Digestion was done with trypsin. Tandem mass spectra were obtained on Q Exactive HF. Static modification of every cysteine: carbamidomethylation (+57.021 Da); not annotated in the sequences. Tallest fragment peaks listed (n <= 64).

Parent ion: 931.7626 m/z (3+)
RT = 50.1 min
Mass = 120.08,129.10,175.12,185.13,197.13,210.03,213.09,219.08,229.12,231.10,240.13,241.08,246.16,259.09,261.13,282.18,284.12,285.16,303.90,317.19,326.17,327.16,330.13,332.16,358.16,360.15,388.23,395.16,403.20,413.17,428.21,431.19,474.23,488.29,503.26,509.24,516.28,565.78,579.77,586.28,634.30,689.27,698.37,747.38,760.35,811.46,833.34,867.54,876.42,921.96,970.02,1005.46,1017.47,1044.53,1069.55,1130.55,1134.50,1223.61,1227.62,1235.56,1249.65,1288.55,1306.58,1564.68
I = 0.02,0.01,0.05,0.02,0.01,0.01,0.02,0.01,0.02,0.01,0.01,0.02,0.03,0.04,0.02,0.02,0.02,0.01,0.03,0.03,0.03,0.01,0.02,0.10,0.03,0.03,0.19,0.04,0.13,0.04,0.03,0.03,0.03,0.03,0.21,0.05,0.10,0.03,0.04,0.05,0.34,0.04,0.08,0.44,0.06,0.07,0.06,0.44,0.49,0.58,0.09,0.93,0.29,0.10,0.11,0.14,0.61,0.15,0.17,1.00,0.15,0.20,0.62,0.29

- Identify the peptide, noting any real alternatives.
  AIM(+15.99)ALQDSNGLVEEATEEELMDAAAR
Assignment confidence: confident
Other contenders: n/a

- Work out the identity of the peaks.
  175.12: y1+, 185.13: b2+, 213.09: int. TE-H2O, 219.08: int. M(+15.99)A, 229.12: int. VE, 231.10: int. TE, 241.08: int. EE-H2O, 246.16: y2+, 259.09: int. EE, 261.13: int. IM(+15.99), 285.16: int. NGL, 317.19: y3+, 330.13: int. EEA, 332.16: b3+, 358.16: int. VEE, 388.23: y4+, 403.20: b4+, 488.29: a5+, 503.26: y5+, 516.28: b5+, 634.30: y6+, 747.38: y7+, 876.42: y8+, 1005.46: y9+, 1017.47: b10+, 1130.55: b11+, 1134.50: y10+, 1235.56: y11+, 1306.58: y12+, 1564.68: y14+

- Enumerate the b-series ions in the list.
  b2, b3, b4, b5, b10 and b11.

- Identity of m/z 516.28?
  That's b5+ at m/z 516.28, in other words the first 5 residues (AIMAL), charge 1+.

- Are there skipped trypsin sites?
  It has none.

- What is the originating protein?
  threonine synthase (PPAR00522_LOCUS4653, A0A7S0UUJ2, Polytomella parva), residues 124 to 149.